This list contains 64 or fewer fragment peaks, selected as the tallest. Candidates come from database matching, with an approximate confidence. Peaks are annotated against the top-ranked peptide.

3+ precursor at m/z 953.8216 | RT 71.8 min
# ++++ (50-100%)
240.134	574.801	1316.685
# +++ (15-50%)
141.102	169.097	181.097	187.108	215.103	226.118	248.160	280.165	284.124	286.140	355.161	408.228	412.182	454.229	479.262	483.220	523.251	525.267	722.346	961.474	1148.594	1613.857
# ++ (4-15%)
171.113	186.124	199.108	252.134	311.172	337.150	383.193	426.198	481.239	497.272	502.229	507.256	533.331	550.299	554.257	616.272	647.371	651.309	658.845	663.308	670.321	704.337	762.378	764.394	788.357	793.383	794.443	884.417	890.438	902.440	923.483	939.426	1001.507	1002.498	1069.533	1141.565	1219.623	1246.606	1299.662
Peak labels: 248.160 y2, 533.331 y5, 647.371 y6, 794.443 y7, 923.483 y8, 1148.594 y10, 574.801 y10++, 1219.623 y11, 1316.685 y12, 658.845 y12++, 1613.857 y15, 215.103 b2, 286.140 b3, 383.193 b4, 454.229 b5, 525.267 b6, 764.394 b9, 1246.606 b14, 1299.662 y12-NH3, 507.256 b6-H2O, 187.108 a2, 497.272 a6, 141.102 int. AP-CO, 169.097 int. AP, 171.113 int. VA, 181.097 int. PT-H2O, 199.108 int. PT, 226.118 int. PQ, 240.134 int. APA, 284.124 int. PAD, 311.172 int. APAA, 337.150 int. PQE-H2O, 355.161 int. PQE, 412.182 int. PADQ, 426.198 int. APQE, 479.262 int. PAAPAA, 483.220 int. PADQA, 502.229 int. PQEF, 523.251 int. PAPQE, 616.272 int. PQEFN, 670.321 int. PAPQEF
Top candidate: DVAPAAPAAPADQAPTVPAPQEFNTAITK
P(correct): 99%
Formula: C127H199N33O42 | Calculated monoisotopic mass: 2858.4450 Da | Precursor error: -0.7 ppm | Matched intensity: 79% | Bonds covered: 15 of 28 | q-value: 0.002 | Measured neutral mass: 2858.443 Da | Order taken from the database: D1-V2, P7-A9, P10-A14, P15-V17, P20-Q21, T25-I27, T28-K29

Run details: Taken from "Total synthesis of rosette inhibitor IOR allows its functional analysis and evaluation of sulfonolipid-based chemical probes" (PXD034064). Digest: trypsin.